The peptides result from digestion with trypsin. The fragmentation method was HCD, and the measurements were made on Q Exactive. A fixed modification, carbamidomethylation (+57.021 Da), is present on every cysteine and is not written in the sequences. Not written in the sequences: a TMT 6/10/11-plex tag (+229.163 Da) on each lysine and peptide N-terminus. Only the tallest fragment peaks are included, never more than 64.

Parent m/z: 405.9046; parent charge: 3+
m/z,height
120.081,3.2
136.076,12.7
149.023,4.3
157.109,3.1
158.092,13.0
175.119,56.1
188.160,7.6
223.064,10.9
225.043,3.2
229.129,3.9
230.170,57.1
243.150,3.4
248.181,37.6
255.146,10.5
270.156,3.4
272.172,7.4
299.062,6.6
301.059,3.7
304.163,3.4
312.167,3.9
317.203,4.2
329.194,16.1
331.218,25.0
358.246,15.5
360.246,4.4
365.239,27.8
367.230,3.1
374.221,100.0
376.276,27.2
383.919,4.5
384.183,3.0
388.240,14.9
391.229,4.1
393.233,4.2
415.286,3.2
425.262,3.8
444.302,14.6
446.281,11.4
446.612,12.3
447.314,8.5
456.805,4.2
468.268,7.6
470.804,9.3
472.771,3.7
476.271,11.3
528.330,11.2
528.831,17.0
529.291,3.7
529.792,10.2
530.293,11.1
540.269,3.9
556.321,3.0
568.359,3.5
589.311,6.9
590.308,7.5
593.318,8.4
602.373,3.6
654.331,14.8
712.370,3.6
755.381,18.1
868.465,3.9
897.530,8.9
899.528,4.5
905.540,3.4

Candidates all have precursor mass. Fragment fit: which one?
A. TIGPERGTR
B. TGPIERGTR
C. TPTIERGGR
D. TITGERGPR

Candidate D. Matching the b and y ions to the spectrum gives 3 for A, 3 for B, 2 for C and 8 for D.

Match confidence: 99%
Ion assignments:
m/z 175.119: y1
m/z 272.172: y2
m/z 329.194: y3
m/z 243.150: y4^2+
m/z 331.218: b1
m/z 444.302: b2
m/z 602.373: b4
m/z 472.771: b7^2+
m/z 157.109: y1-H2O
m/z 158.092: y1-NH3
m/z 255.146: y2-NH3
m/z 312.167: y3-NH3
m/z 468.268: y4-NH3
m/z 654.331: y6-NH3
m/z 755.381: y7-NH3
m/z 868.465: y8-NH3
m/z 230.170: tag ion